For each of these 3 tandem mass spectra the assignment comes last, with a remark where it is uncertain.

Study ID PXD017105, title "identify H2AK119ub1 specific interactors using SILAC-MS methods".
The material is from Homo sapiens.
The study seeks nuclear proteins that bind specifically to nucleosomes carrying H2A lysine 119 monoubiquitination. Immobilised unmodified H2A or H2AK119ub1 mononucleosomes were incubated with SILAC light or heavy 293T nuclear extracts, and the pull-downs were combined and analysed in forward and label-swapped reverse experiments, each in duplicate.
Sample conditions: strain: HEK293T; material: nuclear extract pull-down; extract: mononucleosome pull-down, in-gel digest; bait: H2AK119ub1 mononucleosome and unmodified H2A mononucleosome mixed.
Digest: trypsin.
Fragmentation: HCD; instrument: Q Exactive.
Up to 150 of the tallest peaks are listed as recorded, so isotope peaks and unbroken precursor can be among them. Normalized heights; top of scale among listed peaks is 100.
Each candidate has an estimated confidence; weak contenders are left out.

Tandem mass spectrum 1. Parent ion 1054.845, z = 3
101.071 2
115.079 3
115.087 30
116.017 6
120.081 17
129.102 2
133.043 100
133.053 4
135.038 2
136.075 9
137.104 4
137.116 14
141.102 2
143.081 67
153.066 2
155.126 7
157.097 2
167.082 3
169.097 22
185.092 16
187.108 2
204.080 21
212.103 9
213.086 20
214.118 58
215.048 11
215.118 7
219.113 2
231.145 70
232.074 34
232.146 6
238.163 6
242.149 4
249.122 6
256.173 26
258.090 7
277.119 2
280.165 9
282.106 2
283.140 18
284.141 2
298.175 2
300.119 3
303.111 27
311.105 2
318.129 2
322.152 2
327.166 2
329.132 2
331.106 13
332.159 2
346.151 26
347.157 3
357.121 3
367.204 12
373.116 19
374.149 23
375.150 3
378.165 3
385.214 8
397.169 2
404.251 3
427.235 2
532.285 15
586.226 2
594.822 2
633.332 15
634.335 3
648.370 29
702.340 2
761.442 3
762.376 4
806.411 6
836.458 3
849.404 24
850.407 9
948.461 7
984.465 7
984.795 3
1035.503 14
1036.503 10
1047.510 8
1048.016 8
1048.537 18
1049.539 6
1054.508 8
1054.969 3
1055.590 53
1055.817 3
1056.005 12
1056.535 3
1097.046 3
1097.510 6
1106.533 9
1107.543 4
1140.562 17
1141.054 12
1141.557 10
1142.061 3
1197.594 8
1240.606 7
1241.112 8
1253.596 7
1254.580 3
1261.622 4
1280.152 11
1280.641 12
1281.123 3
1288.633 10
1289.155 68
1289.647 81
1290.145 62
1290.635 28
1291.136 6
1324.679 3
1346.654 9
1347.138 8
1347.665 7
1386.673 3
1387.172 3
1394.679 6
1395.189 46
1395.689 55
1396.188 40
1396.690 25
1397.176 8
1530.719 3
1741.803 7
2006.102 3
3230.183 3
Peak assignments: y1 155.126 | y2 256.173 | y3 385.214 | y4 532.285 | y5 633.332 | y6 762.376 | y7 849.404 | y8 948.461 | y9 1035.503 | y10 1106.533 | y11 1253.596 | y15 1741.803 | y17²⁺ 1047.510 | y18²⁺ 1097.046 | y19²⁺ 1140.562 | y21²⁺ 1240.606 | y22²⁺ 1289.155 | y23²⁺ 1346.654 | y24²⁺ 1395.189 | b2 143.081 | b3 214.118 | b4 374.149 | b6 586.226 | y1-H2O 137.116 | y2-H2O 238.163 | y3-H2O 367.204 | y22-H2O²⁺ 1280.152 | y24-NH3²⁺ 1386.673 | b13-H2O²⁺ 702.340 | a2 115.087 | a4 346.151 | int(PS-CO) 157.097 | int(PS-H2O) 167.082 | int(SV-H2O) 169.097 | int(PS) 185.092 | int(SV) 187.108 | int(AC(cam)-CO) 204.080 | int(PD) 213.086 | int(FA) 219.113 | int(AC(cam)) 232.074 | int(TF) 249.122 | int(C(cam)P) 258.090 | int(FE) 277.119 | int(PSL-H2O) 280.165 | int(DPS-H2O) 282.106 | int(PSL) 298.175 | int(DPS) 300.119 | int(AAC(cam)) 303.111 | int(SET) 318.129 | int(C(cam)PD) 373.116 | int(ETF) 378.165 | int(PDPS) 397.169 | imm(F) 120.081 | imm(C(cam)) 133.043 | imm(Y) 136.075 | a4 isotope 347.157 | b4 isotope 375.150 | y5 isotope 634.335 | y7 isotope 850.407 | y9 isotope 1036.503 | y17²⁺ isotope 1048.016 | y10 isotope 1107.543 | y19²⁺ isotope 1141.054 | y19²⁺ 2nd isotope 1141.557 | y19²⁺ 3rd isotope 1142.061 | y21²⁺ isotope 1241.112 | y22²⁺ isotope 1289.647 | y22²⁺ 2nd isotope 1290.145 | y24-NH3²⁺ isotope 1387.172 | y24²⁺ isotope 1395.689 | y24²⁺ 2nd isotope 1396.188 | y24²⁺ 3rd isotope 1396.690
Leading candidate: AAAC(cam)PDPSLSVWR(+10)PDIYFASVSETFETK(+8), 0.99
Explained intensity: 73%
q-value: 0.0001
Source protein: DNA-directed RNA polymerase I subunit RPA1 (POLR1A, O95602)

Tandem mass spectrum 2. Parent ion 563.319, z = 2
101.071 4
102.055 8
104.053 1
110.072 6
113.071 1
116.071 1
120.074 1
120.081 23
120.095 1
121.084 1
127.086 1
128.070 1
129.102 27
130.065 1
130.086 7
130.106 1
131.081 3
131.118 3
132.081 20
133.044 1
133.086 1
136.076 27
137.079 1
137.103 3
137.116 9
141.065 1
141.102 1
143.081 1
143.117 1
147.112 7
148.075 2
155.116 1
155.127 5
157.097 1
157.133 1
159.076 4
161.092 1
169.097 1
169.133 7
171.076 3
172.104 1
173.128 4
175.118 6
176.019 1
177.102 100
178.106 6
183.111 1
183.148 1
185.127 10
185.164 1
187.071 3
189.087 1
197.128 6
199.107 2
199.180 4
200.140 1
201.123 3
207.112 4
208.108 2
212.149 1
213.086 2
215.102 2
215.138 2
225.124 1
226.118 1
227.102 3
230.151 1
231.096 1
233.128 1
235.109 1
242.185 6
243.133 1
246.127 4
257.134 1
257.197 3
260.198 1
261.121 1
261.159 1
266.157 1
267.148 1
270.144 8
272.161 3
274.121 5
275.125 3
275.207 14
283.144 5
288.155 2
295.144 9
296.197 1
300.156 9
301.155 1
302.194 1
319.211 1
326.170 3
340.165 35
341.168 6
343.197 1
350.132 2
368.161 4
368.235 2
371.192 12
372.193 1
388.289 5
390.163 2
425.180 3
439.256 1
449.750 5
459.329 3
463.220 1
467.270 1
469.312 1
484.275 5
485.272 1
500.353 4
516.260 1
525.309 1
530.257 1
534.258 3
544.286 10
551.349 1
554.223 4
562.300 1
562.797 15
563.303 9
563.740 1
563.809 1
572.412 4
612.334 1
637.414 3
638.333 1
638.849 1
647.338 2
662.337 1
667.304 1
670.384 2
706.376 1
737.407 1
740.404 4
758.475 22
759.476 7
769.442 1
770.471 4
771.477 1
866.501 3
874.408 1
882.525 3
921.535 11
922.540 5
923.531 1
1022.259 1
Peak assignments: y1 147.112 | y2 275.207 | y3 388.289 | y4 459.329 | y5 572.412 | y7 758.475 | y8 921.535 | b2 368.161 | b3 425.180 | b4 554.223 | b5 667.304 | y1-H2O 129.102 | y1-NH3 130.086 | y2-H2O 257.197 | a1 177.102 | a2 340.165 | int(LA-CO) 157.133 | int(GE-CO) 159.076 | int(LA) 185.127 | int(GE) 187.071 | int(EL-CO) 215.138 | int(EL-H2O) 225.124 | int(LK) 242.185 | int(EL) 243.133 | int(GEL) 300.156 | int(YGE) 350.132 | int(GELA) 371.192 | int(YGEL) 463.220 | imm(E) 102.055 | imm(F) 120.081 | imm(Y) 136.076 | imm(F) isotope 121.084 | y1-H2O isotope 130.106 | imm(Y) isotope 137.079 | a1 isotope 178.106 | a2 isotope 341.168 | int(GELA) isotope 372.193 | y7 isotope 759.476 | y8 isotope 922.540
Leading candidate: (cam)-FYGELALKK, 0.90
Explained intensity: 57%
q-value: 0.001
Source protein: DNA-dependent protein kinase catalytic subunit (PRKDC, P78527)

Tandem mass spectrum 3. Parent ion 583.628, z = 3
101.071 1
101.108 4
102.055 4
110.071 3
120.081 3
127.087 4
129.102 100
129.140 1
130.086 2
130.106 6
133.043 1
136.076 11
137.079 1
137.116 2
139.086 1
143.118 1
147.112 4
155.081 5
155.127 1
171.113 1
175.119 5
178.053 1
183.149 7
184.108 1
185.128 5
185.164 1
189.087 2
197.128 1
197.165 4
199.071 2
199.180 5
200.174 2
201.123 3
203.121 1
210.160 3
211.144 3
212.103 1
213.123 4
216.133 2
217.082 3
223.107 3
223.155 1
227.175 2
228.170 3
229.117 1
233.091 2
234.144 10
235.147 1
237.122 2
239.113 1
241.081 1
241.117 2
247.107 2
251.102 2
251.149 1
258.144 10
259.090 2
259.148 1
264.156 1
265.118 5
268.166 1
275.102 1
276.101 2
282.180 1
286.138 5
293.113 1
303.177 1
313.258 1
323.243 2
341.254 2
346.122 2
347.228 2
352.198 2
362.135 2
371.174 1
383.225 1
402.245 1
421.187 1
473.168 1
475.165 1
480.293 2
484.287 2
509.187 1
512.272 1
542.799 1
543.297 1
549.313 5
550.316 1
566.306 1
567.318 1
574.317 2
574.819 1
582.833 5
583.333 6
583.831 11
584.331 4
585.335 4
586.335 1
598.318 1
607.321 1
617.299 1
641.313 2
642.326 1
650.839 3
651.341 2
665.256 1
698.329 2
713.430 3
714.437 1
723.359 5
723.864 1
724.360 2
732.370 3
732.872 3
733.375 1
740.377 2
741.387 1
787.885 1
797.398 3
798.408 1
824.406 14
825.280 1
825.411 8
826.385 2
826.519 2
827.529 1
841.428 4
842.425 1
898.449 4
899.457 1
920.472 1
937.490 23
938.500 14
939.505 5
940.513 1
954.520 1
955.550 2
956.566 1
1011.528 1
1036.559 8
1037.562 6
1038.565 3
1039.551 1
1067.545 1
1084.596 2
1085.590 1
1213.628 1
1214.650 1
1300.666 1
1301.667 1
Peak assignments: y1 147.112 | y2 234.144 | y3 347.228 | y4 484.287 | y6 713.430 | y7 826.519 | y8 955.550 | y9 1084.596 | y9²⁺ 542.799 | y10 1213.628 | y10²⁺ 607.321 | y11 1300.666 | y11²⁺ 650.839 | y12²⁺ 732.370 | b2 286.138 | y1-NH3 130.086 | y2-H2O 216.133 | y5-H2O 567.318 | y10-H2O²⁺ 598.318 | y11-NH3²⁺ 642.326 | y12-H2O²⁺ 723.359 | y13-H2O²⁺ 787.885 | a1 129.102 | a2 258.144 | int(SE-CO) 189.087 | int(SE-H2O) 199.071 | int(IS) 201.123 | int(SE) 217.082 | int(YS-CO) 223.107 | int(HI-CO) 223.155 | int(YS-H2O) 233.091 | int(TH) 239.113 | int(EE-H2O) 241.081 | int(YS) 251.102 | int(HI) 251.149 | int(EE) 259.090 | int(EY-CO) 265.118 | int(EY-H2O) 275.102 | int(EY) 293.113 | int(SEE) 346.122 | int(THI) 352.198 | int(SEEE) 475.165 | int(LKTH) 480.293 | int(EYSE) 509.187 | imm(K) 101.108 | imm(E) 102.055 | imm(H) 110.071 | imm(Y) 136.076 | a1 isotope 130.106 | imm(Y) isotope 137.079 | y2 isotope 235.147 | a2 isotope 259.148 | y9²⁺ isotope 543.297 | y11²⁺ isotope 651.341 | y6 isotope 714.437 | y12-H2O²⁺ isotope 723.864 | y12²⁺ isotope 732.872 | y12²⁺ 2nd isotope 733.375 | y7 isotope 827.529 | y9 isotope 1085.590 | y11 isotope 1301.667
Leading candidate: (cam)-VEYSEEELKTHISK, 0.40; or VE(cam)YSEEELKTHISK, 0.35
These differ only in where the modification sits.